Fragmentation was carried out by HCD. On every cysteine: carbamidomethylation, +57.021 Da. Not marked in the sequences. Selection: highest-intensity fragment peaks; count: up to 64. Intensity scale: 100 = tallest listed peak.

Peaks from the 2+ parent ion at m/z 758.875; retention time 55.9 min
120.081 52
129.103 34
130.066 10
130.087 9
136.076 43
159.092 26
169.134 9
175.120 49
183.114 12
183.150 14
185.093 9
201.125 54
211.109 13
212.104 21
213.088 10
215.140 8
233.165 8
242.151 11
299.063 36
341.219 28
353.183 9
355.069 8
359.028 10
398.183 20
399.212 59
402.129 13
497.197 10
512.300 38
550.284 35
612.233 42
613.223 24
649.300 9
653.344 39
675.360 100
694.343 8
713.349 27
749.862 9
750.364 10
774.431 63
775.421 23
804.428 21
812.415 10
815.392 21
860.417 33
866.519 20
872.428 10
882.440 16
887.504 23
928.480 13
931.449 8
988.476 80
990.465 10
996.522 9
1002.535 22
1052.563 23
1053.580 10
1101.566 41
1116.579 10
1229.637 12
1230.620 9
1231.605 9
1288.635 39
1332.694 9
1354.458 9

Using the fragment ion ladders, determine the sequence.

The precursor, m/z 758.875 with charge state 2+, has neutral mass 1515.735 Da.

Start at 19.018 (water plus a proton) and follow the y series from the C-terminus:
y1 175.120: +156.102 = R
y3 399.212: +224.092 = possibly H + S
y4 512.300: +113.088 = L/I
y5 675.360: +163.060 = Y
y6 774.431: +99.071 = V
y7 887.504: +113.073 = L/I
y8 1002.535: +115.031 = D
y9 1116.579: +114.044 = N
y10 1231.605: +115.026 = D
y11 1288.635: +57.030 = G
Difference between MH+ and the last y ion: 228.11 = possibly D + L/I, or E + V, or M + P

From these steps alone: {228.11}GDNDLVYL{224.092}R. Read L as L or I.

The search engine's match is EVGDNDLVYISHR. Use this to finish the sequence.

EV weighs 228.111, for the gap of 228.11.
SH weighs 224.091, for the gap of 224.092.
Peptide mass: 1515.732 Da (calculated).

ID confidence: 99%
Peak annotations: 136.08 = Y immonium, 175.12 = y1, 201.13 = a2, 211.11 = b2-H2O, 399.21 = y3, 402.13 = internal GDND, 497.20 = b5-H2O, 512.30 = y4, 550.28 = y9-NH3^2, 612.23 = b6-H2O, 675.36 = y5, 694.34 = y12^2, 749.86 = prec-H2O^2, 750.36 = prec-NH3^2, 774.43 = y6, 887.50 = y7, 1002.54 = y8, 1116.58 = y9, 1231.61 = y10, 1288.64 = y11